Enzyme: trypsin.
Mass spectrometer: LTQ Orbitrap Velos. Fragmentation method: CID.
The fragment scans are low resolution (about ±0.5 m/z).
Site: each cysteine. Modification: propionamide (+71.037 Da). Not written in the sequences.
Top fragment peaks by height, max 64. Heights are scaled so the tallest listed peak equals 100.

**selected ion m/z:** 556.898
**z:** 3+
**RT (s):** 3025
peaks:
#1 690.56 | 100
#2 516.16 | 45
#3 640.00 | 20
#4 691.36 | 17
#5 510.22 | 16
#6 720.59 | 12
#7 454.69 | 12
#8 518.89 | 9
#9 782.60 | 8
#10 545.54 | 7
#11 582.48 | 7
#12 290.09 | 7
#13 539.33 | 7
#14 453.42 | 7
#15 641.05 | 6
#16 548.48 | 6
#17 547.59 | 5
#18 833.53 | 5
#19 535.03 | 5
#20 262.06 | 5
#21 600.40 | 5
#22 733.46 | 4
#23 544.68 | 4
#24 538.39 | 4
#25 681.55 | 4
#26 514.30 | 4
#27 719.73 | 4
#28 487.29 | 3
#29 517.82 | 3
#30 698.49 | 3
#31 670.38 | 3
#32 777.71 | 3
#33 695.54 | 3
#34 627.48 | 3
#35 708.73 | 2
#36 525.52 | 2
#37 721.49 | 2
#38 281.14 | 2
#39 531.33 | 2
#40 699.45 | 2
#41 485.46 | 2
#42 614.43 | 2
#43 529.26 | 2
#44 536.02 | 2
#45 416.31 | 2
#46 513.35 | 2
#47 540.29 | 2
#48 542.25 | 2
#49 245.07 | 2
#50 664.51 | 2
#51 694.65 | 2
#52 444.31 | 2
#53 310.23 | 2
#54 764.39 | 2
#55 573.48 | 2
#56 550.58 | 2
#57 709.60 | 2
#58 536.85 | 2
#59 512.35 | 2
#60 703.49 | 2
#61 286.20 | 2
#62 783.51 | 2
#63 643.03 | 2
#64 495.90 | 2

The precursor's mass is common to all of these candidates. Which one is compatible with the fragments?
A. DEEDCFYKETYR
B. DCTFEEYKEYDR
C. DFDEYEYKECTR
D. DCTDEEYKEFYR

Answer: D
Matched fragment ions of the b and y series: 2 for A, 8 for B, 5 for C and 10 for D.

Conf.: 0.99
Fragment assignments:
ion	m/z
a2	262.06
b2	290.09
y6²⁺	453.42
y7²⁺	517.82
y11³⁺	518.89
y4	614.43
y9²⁺	640.00
y10²⁺	690.56